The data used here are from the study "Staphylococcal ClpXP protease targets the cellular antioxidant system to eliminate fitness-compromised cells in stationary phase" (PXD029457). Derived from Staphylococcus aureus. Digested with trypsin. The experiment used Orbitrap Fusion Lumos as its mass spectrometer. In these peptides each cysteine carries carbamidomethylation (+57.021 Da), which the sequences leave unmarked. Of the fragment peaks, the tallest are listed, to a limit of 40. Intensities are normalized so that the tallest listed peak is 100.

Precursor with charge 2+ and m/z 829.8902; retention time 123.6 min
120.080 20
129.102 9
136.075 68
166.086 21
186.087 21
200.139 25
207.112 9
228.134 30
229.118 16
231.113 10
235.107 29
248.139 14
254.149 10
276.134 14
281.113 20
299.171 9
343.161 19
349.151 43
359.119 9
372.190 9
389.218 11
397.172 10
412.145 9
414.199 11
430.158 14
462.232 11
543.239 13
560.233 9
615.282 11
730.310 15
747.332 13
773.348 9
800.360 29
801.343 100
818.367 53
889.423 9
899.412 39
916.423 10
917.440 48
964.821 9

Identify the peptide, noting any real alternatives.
{"QFIEDNAVYANLDF": "secure"}

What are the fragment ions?
166.086 -> y1+; 281.113 -> y2+; 276.134 -> b2+; 389.218 -> b3+; 747.332 -> b6+; 818.367 -> b7+; 917.440 -> b8+; 372.190 -> b3-NH3+; 615.282 -> b5-H2O+; 730.310 -> b6-NH3+; 800.360 -> b7-H2O+; 801.343 -> b7-NH3+; 248.139 -> a2+; 186.087 -> NA internal; 200.139 -> NL-CO internal; 207.112 -> YA-CO internal; 228.134 -> NL internal; 229.118 -> LD internal; 235.107 -> YA internal; 299.171 -> ANL internal; 343.161 -> NLD internal; 349.151 -> YAN internal; 359.119 -> EDN internal; 414.199 -> ANLD internal; 430.158 -> EDNA internal; 462.232 -> YANL internal; 120.080 -> immonium F; 136.075 -> immonium Y

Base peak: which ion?
That peak, m/z 801.343, is b7-NH3+: the first 7 residues (QFIEDNA), charge 1+ after loss of ammonia.

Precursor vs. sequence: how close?
The theoretical m/z is 829.8885, which gives an error of +2.1 ppm.